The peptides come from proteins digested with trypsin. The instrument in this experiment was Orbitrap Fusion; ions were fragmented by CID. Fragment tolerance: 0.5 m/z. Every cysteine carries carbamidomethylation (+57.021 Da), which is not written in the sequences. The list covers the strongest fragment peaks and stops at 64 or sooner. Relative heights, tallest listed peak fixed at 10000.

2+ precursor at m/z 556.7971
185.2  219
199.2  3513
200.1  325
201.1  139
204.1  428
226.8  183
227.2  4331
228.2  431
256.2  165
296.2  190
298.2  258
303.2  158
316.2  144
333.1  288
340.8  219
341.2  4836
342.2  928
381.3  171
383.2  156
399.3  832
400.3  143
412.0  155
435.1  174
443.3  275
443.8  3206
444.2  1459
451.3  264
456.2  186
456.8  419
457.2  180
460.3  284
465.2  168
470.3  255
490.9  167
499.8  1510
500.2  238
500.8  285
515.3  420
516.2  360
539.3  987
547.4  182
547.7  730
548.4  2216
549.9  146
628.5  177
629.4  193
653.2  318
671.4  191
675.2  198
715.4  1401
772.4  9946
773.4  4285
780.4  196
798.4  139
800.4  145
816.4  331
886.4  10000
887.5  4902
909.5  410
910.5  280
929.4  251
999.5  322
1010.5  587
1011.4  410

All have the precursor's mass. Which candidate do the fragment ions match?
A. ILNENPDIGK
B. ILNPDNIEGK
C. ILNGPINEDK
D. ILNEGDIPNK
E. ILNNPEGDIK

(B)

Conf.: confident, 99%
Fragment annotation:
- 886.4: y8
- 772.4: y7
- 887.5: y8 isotope
- 341.2: b3
- 227.2: b2
- 773.4: y7 isotope
- 199.2: a2
- 443.8: y8^2
- 547.7: parent-H2O^2
- 204.1: y2
- 909.5: b8
- 999.5: y9
- 333.1: y3
- 910.5: b8 isotope
- 500.2: y9^2
- 780.4: b7